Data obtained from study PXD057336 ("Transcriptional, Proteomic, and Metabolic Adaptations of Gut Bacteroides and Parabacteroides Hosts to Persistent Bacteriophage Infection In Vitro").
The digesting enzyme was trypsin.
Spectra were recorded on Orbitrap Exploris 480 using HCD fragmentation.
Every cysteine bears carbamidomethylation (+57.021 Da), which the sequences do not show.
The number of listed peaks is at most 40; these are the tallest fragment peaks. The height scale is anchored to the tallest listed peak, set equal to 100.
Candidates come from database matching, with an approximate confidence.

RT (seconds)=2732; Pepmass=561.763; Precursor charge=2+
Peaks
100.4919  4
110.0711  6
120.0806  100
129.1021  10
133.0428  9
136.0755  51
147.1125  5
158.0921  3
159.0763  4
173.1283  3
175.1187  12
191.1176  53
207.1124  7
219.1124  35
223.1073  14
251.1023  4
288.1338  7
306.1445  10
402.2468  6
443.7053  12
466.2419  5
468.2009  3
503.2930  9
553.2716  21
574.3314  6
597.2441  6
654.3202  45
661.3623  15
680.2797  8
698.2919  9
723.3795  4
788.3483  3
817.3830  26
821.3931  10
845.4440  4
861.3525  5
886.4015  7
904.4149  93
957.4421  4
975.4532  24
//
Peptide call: FASYTSYQR
Match confidence: very strong
Modified residues: none; Theoretical neutral mass: 1121.5142 Da; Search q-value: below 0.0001; Observed mass: 1121.511 Da
Peaks accounted for:
  175.1187 y_1
  466.2419 y_3
  553.2716 y_4
  654.3202 y_5
  817.3830 y_6
  904.4149 y_7
  975.4532 y_8
  219.1124 b_2
  306.1445 b_3
  158.0921 y_1-NH3
  886.4015 y_7-H2O
  443.7053 y_7-H2O^2
  957.4421 y_8-H2O
  288.1338 b_3-H2O
  191.1176 a_2
  159.0763 internal-AS
  223.1073 internal-SY-CO
  251.1023 internal-SY
  120.0806 imm(F)
  136.0755 imm(Y)
Probable co-eluting peptide: HGCLETYCSATGVAR, 3+, precursor 561.25. Ions: y_4 402.2468, b_4 468.2009, y_5 503.2930, y_6 574.3314, b_5 597.2441, y_7 661.3623, b_6 698.2919, y_8 821.3931, b_7 861.3525